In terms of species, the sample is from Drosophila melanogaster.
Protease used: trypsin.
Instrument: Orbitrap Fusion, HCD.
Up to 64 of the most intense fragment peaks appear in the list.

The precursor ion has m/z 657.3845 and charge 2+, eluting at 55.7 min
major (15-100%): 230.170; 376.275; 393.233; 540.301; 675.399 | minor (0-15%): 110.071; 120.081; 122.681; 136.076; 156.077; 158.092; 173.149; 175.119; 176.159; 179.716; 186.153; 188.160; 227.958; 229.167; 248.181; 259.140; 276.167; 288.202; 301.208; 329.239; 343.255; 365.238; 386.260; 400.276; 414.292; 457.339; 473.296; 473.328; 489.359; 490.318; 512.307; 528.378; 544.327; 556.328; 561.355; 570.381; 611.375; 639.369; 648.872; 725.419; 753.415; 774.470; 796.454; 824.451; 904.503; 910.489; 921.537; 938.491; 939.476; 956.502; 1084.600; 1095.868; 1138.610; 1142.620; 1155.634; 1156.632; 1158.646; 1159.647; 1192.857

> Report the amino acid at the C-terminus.
K, that is, lysine.

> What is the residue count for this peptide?
Residues: 7.

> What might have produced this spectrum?
(+229.16)-YFVNANK(+229.16) [confident]

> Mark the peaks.
120.081	F immonium
136.076	Y immonium
230.170	cleaved tag
365.238	a1
376.275	y1
393.233	b1
473.296	y2-NH3
490.318	y2
512.307	a2
540.301	b2
544.327	y3-NH3
561.355	y3
611.375	a3
639.369	b3
648.872	p-NH3++
675.399	y4
725.419	a4
753.415	b4
774.470	y5
796.454	a5
824.451	b5
904.503	y6-NH3
921.537	y6
938.491	b6